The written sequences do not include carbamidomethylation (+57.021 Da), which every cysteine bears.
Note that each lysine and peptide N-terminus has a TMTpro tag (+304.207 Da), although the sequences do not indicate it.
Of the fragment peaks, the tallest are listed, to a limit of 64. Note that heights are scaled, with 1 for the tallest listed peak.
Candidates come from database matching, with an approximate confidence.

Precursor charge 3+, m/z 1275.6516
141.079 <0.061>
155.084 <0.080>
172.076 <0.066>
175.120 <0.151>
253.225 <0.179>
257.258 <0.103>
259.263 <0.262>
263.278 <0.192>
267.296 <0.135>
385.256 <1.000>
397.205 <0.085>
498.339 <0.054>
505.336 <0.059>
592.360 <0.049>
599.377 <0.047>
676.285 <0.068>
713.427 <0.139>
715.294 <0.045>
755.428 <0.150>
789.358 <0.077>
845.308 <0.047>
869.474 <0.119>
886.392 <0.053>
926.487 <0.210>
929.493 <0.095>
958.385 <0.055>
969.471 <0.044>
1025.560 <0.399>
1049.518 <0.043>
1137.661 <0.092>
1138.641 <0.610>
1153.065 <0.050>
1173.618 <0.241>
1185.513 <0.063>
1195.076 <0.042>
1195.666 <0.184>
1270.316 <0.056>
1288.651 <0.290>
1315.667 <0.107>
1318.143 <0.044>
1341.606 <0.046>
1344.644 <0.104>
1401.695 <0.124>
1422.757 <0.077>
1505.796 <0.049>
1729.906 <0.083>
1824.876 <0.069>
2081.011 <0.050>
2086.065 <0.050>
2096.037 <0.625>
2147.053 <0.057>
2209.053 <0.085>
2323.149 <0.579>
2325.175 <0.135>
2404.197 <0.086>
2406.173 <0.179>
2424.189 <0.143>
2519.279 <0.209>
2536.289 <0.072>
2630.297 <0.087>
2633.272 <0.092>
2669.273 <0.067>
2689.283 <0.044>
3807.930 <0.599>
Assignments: 175.120 (y1), 385.256 (y3), 498.339 (y4), 599.377 (y5), 713.427 (y6), 929.493 (y8), 1173.618 (y10), 1288.651 (y11), 1729.906 (y15), 2086.065 (y18), 2404.197 (y21), 2630.297 (y23), 1315.667 (y23++), 505.336 (b2), 592.360 (b3), 755.428 (b4), 869.474 (b5), 926.487 (b6), 1025.560 (b7), 1138.641 (b8), 1195.666 (b9), 2096.037 (b17), 2323.149 (b19), 2424.189 (b20), 2669.273 (y24-H2O), 2406.173 (b20-H2O), 2519.279 (b21-H2O), 397.205 (internal LGPE)
Match: TVSYNGVLGPECGTENLNLTLDPFSENTIPLR
Confidence: 0.99
Calculated monoisotopic mass: 3823.9263 Da | Error: +1.7 ppm | Intensity explained: 64% | Backbone bonds with an ion: 21 of 31 | Source protein: Protein-glutamine gamma-glutamyltransferase 2 (Tgm2, G3GXZ0) | Species: Cricetulus griseus | Precursor neutral mass: 3823.933 Da

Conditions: The specimen is from Cricetulus griseus. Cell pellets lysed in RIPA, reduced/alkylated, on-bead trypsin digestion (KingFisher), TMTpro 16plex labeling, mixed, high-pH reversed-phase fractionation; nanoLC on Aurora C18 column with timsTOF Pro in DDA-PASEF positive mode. Sample details: run type: fraction series; strain: CHO-K1 GS; material: cells; extract: tryptic peptides, high pH reversed-phase fraction; fraction: fraction 3. Protein cleavage by trypsin. Instrument for these spectra: timsTOF Pro.